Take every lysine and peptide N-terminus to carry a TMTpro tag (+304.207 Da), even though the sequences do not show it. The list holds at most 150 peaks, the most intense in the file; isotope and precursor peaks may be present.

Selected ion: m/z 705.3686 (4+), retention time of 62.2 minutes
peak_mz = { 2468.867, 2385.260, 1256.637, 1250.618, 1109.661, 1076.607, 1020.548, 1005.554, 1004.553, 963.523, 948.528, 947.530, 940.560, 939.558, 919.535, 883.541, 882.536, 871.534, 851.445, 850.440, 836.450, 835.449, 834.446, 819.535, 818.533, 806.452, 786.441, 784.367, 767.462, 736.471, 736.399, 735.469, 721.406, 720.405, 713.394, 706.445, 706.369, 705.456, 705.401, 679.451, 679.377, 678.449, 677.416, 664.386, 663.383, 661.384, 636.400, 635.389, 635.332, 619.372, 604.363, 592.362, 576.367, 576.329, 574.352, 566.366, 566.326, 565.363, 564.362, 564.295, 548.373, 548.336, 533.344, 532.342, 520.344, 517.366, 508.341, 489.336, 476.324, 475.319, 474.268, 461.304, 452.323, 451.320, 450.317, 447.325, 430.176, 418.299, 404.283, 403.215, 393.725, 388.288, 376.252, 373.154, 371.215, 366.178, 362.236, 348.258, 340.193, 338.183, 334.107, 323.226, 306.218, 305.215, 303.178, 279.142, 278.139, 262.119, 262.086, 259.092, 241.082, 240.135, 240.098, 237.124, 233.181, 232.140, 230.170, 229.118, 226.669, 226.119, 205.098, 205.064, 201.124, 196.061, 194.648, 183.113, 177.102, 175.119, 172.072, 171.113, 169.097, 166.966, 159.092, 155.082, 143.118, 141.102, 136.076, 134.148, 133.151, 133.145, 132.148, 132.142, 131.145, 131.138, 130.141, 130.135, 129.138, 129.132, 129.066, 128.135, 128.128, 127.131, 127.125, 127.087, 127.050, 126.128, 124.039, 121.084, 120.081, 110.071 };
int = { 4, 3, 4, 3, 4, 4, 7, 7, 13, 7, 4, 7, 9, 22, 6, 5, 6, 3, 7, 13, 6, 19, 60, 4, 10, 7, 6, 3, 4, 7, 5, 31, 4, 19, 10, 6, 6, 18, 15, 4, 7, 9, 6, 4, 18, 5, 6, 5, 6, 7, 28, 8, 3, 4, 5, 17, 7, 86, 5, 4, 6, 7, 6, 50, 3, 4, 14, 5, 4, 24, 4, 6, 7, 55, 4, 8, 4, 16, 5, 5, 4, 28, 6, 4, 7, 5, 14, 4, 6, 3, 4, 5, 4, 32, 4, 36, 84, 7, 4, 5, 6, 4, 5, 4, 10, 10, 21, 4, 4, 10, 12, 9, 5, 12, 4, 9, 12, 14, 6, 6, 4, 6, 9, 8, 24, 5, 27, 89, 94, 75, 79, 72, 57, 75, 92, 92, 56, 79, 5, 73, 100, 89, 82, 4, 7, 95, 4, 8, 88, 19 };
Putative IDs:
1. GIGMGNIGPAGM(ox)GM(ox)EGIGFGINK: 0.98
Modified residues: oxidation on M12 and oxidation on M14; Theoretical neutral mass: 2817.4473 Da; Error: -0.7 ppm; Matched intensity: 75%; Protein match: Heterogeneous nuclear ribonucleoprotein M (HNRNPM, P52272); Protein's organism: Homo sapiens; Observed mass: 2817.445 Da
Labelled peaks: 120.081 is imm. F; 121.084 is imm. F isotope; 126.128 is reporter; 127.087 is GP-CO internal; 127.125 is reporter; 127.131 is reporter; 128.128 is reporter; 128.135 is reporter; 129.066 is AG internal; 129.132 is reporter; 129.138 is reporter; 130.135 is reporter; 130.141 is reporter; 131.138 is reporter; 131.145 is reporter; 132.142 is reporter; 132.148 is reporter; 133.145 is reporter; 133.151 is reporter; 134.148 is reporter; 141.102 is PA-CO internal; 143.118 is IG-CO internal; 155.082 is GP internal; 169.097 is PA internal; 171.113 is IG internal; 172.072 is GN internal; 177.102 is GF-CO internal; 205.064 is GM(ox) internal; 205.098 is GF internal; 226.119 is GPA internal; 262.086 is GM(ox)G internal; 262.119 is GFG internal; 305.215 is intact tag; 306.218 is intact tag isotope; 334.107 is GM(ox)E internal; 362.236 is b1; 373.154 is PAGM(ox) internal; 430.176 is PAGM(ox)G internal; 447.325 is a2; 451.320 is y1; 452.323 is y1 isotope; 475.319 is b2; 476.324 is b2 isotope; 532.342 is b3; 533.344 is b3 isotope; 548.336 is y2-NH3; 565.363 is y2; 566.366 is y2 isotope; 635.389 is a4; 663.383 is b4; 664.386 is b4 isotope; 678.449 is y3; 679.451 is y3 isotope; 720.405 is b5; 721.406 is b5 isotope; 735.469 is y4; 736.471 is y4 isotope; 806.452 is a6; 834.446 is b6; 835.449 is b6 isotope; 836.450 is b6 2nd isotope; 882.536 is y5; 883.541 is y5 isotope; 919.535 is a7; 939.558 is y6; 940.560 is y6 isotope; 947.530 is b7; 948.528 is b7 isotope; 1004.553 is b8; 1005.554 is b8 isotope; 1109.661 is y8

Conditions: Organism: Homo sapiens. Recorded for this sample: strain: LNCaP; material: nuclear lysate. The protease used was trypsin. These are HCD spectra acquired on Orbitrap Exploris 480.